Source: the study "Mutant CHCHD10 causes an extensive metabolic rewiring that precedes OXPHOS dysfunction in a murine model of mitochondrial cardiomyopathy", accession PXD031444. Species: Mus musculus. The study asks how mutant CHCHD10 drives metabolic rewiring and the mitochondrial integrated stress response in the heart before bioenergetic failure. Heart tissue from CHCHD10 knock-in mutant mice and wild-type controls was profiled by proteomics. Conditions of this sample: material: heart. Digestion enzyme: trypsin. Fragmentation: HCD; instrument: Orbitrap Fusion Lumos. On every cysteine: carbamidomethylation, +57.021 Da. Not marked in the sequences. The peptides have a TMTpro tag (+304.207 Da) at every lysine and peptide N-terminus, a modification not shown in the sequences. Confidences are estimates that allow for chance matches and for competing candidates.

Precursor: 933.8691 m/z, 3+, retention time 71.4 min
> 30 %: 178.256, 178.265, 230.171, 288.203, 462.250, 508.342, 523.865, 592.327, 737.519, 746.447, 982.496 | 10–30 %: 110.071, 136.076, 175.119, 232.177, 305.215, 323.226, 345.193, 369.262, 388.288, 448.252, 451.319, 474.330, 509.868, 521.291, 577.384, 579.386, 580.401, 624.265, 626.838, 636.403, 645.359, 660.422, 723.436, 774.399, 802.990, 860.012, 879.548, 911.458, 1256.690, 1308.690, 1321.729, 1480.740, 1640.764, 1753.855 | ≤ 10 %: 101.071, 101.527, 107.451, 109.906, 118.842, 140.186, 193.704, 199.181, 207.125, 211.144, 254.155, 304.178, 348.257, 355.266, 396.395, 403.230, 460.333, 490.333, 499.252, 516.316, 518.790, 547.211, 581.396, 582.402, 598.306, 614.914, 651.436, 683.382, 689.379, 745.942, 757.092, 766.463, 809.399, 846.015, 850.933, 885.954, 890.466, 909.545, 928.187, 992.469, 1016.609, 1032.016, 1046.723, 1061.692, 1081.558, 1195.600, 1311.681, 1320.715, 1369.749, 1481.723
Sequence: KPLVLCGDLNVAHEEIDLR (good)
Modifications: only the fixed ones | Calculated mass: 2798.5610 Da | Precursor mass error: +8.7 ppm | Share of listed intensity explained: 41% | Cleavages seen: 16 of 18 | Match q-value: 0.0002 | Protein match: DNA repair nuclease/redox regulator APEX1 (Apex1, P28352)
Peak labels: 110.071 [imm H], 175.119 [y1], 211.144 [internal-PL], 288.203 [y2], 305.215 [tag ion], 369.262 [b1²⁺], 403.230 [y3], 474.330 [b3²⁺], 516.316 [y4], 523.865 [b4²⁺], 580.401 [b5²⁺], 598.306 [y10²⁺], 645.359 [y5], 660.422 [b6²⁺], 737.519 [b1], 746.447 [b8²⁺], 774.399 [y6], 802.990 [b9²⁺], 860.012 [b10²⁺], 909.545 [b11²⁺], 911.458 [y7], 928.187 [p-NH3³⁺], 982.496 [y8], 1046.723 [b4], 1081.558 [y9], 1195.600 [y10], 1256.690 [b17²⁺], 1308.690 [y11], 1480.740 [y13], 1640.764 [y14], 1753.855 [y15]